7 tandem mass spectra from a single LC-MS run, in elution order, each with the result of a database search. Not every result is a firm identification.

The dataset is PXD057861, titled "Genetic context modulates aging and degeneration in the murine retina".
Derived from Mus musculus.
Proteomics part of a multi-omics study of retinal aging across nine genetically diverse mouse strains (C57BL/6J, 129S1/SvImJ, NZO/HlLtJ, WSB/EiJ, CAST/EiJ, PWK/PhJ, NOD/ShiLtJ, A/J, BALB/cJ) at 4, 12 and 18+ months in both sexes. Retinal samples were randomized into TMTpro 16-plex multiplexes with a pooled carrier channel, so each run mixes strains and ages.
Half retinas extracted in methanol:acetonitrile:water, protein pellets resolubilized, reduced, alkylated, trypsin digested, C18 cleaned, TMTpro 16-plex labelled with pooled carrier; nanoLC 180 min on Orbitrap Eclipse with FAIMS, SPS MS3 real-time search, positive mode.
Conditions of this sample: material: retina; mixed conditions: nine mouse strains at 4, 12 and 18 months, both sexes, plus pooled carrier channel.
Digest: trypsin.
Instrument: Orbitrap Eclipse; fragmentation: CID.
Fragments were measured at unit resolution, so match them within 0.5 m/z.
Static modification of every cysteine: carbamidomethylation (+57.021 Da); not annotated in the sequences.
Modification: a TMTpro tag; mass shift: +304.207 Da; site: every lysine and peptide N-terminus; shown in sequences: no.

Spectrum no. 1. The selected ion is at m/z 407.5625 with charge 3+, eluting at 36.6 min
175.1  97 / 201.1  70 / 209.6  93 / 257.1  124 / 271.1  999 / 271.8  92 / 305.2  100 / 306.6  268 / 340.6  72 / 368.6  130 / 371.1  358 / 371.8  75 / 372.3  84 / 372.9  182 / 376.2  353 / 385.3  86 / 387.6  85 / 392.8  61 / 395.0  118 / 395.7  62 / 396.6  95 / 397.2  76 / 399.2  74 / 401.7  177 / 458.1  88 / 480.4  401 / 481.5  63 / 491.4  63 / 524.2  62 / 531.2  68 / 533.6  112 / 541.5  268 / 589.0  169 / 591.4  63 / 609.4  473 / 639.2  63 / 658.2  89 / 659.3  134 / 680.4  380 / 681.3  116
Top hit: VHAEAFSR
Match probability: 95%
Runners-up: nothing close
Modifications: only the fixed ones
Monoisotopic mass: 1219.6634 Da
Error: +1.8 ppm
Labelled peaks: 175.1 [y1+] | 271.1 [b2++] | 305.2 [y5++] | 340.6 [y6++] | 371.1 [b4++] | 376.2 [a1+] | 401.7 [precursor-H2O+++] | 480.4 [y4+ or b6++] | 524.2 [b7++] | 541.5 [b2+] | 591.4 [y5-H2O+] | 609.4 [y5+] | 680.4 [y6+] | 681.3 [y6+ 13C]

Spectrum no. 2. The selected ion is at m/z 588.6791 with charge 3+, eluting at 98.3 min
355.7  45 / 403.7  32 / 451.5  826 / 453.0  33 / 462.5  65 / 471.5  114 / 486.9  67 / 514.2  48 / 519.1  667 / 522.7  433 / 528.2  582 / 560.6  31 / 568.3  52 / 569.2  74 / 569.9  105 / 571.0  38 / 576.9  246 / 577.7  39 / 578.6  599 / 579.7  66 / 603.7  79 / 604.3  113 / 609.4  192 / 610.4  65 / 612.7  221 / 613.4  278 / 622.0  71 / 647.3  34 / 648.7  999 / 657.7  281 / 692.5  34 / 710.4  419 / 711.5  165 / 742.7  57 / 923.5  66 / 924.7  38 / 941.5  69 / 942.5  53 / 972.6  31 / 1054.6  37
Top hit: FSPFGTITSAK
Match probability: 99%
Runners-up: nothing close
Modifications: only the fixed ones
Monoisotopic mass: 1763.0115 Da
Error: +2.3 ppm
Cleavage: one end was not made by the enzyme
Labelled peaks: 355.7 [y4++] | 451.5 [y1+] | 471.5 [b6++] | 519.1 [b7-H2O++] | 522.7 [y2+] | 528.2 [b7++] | 578.6 [b8++] | 604.3 [y9-H2O++] | 609.4 [y3+] | 610.4 [y3+ 13C] | 613.4 [y9++] | 622.0 [b9++] | 657.7 [b10++] | 692.5 [y4-H2O+] | 710.4 [y4+] | 711.5 [y4+ 13C] | 923.5 [b6-H2O+] | 941.5 [b6+] | 942.5 [b6+ 13C] | 1054.6 [b7+]

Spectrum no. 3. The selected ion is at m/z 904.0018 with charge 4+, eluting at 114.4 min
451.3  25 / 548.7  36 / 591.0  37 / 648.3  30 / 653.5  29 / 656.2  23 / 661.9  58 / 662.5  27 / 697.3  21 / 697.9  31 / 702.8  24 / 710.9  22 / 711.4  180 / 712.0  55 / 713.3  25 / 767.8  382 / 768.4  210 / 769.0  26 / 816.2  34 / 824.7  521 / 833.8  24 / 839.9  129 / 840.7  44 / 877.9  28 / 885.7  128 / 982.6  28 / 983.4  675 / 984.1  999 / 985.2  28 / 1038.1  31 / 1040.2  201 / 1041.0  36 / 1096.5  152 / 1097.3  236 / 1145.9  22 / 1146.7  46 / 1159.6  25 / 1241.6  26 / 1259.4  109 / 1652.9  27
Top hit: HIADLAGNPEVILPVPAFNVIN[-17.0265]GGSHAGNK
Match probability: 15%
Runners-up: HIADLAGNPEVILPVPAFNVINGGSHAGN[-17.0265]K (10%); HIADLAGNPEVILPVPAFN[-17.0265]VINGGSHAGNK (10%); something unlisted (65%)
The site of the modification is ambiguous.
Labelled peaks (first sequence): 451.3 [y1+] | 656.2 [y17+++] | 711.4 [b11++] | 767.8 [b12++] | 824.7 [b13++] | 839.9 [y22+++] | 877.9 [y23+++] | 885.7 [y15++] | 982.6 [b7+] | 983.4 [y17++] | 1040.2 [y18++] | 1096.5 [b8+ or y19++] | 1241.6 [y10+] | 1259.4 [y22++]

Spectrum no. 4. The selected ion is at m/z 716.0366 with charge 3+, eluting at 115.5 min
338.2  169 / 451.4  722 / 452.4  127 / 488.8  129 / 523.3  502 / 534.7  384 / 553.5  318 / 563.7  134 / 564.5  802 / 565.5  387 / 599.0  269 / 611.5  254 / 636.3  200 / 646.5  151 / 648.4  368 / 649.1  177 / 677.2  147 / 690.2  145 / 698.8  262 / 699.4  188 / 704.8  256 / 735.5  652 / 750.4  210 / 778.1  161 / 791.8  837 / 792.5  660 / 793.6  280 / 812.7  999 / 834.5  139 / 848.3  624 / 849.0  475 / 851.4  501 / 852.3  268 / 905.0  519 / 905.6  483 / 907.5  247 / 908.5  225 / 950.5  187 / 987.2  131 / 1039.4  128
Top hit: LDLFNCEVTNLNAYR
Match probability: 99%
Runners-up: nothing close
Modifications: only the fixed ones
Monoisotopic mass: 2145.0849 Da
Error: +1.4 ppm
Cleavage: one end was not made by the enzyme
Labelled peaks: 338.2 [y2+] | 523.3 [y4+] | 599.0 [b7++] | 611.5 [y10-H2O++] | 636.3 [y5+] | 646.5 [b3+] | 648.4 [b8++] | 677.2 [y11++] | 698.8 [b9++] | 750.4 [y6+] | 812.7 [b11++] | 851.4 [y7+] | 852.3 [y7+ 13C] | 905.0 [b13++] | 907.5 [b5+] | 950.5 [y8+]

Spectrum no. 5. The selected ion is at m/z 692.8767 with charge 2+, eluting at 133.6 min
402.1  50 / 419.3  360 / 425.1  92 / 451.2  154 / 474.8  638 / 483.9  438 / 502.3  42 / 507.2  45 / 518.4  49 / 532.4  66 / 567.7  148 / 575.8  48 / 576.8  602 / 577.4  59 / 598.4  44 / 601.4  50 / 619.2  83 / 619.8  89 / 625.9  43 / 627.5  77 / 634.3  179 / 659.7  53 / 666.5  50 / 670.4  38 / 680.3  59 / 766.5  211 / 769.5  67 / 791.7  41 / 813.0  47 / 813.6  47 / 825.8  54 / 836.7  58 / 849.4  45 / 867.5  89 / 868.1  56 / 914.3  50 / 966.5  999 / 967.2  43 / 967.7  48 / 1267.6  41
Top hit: NISFTVWDV
Match probability: 99%
Runners-up: nothing close
Modifications: only the fixed ones
Monoisotopic mass: 1383.7359 Da
Error: +2.1 ppm
Cleavage: one end was not made by the enzyme
Labelled peaks: 419.3 [y3+ or b1+] | 518.4 [y4+] | 532.4 [b2+] | 619.2 [y5+] | 766.5 [y6+ or b4+] | 849.4 [b5-H2O+] | 867.5 [b5+] | 966.5 [y8+] | 1267.6 [b8+]

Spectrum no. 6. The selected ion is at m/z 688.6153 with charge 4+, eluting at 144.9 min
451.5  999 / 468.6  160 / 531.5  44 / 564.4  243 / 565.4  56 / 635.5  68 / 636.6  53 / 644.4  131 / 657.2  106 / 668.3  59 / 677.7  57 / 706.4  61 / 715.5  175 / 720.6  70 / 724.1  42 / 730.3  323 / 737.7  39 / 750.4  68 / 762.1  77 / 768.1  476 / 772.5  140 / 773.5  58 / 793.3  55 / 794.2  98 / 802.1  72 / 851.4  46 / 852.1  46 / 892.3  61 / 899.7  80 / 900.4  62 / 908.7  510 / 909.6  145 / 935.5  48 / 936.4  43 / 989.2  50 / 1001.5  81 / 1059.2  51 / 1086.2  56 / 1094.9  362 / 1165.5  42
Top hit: LLLAGYDDFNCNVW[+15.9949]DALK
Match probability: 55%
Runners-up: something unlisted (45%)
Labelled peaks: 451.5 [y1+] | 531.5 [b2+] | 564.4 [y2+] | 565.4 [y2+ 13C] | 635.5 [y3+] | 644.4 [b3+] | 657.2 [b9++] | 715.5 [b4+] | 720.6 [y9++] | 750.4 [y4+] | 772.5 [b5+] | 773.5 [b5+ 13C] | 794.2 [y10++ or b11++] | 908.7 [y12++] | 1001.5 [b14++] | 1059.2 [b15++] | 1094.9 [b16++]

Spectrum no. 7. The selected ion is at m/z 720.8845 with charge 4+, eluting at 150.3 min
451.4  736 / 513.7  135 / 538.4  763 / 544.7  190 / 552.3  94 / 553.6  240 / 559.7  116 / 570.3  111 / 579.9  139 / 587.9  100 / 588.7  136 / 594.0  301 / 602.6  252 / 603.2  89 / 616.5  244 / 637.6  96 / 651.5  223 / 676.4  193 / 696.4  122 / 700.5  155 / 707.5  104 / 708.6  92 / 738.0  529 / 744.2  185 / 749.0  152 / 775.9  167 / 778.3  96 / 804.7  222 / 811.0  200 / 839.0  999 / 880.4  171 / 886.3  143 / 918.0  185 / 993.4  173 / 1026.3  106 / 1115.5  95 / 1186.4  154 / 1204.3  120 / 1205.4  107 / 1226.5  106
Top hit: TWT[+79.9663]LCGTPEYLAPEIILSK
Match probability: 50%
Runners-up: T[+79.9663]WTLCGTPEYLAPEIILSK (20%); TWTLCGT[+79.9663]PEYLAPEIILSK (15%); something unlisted (15%)
The site of the modification is ambiguous.
Labelled peaks (first sequence): 451.4 [y1+] | 538.4 [y2+] | 587.9 [y8++] | 651.5 [y3+] | 696.4 [precursor-H3PO4++++] | 839.0 [y12++] | 886.3 [b4+] | 918.0 [y14++] | 1115.5 [b16++]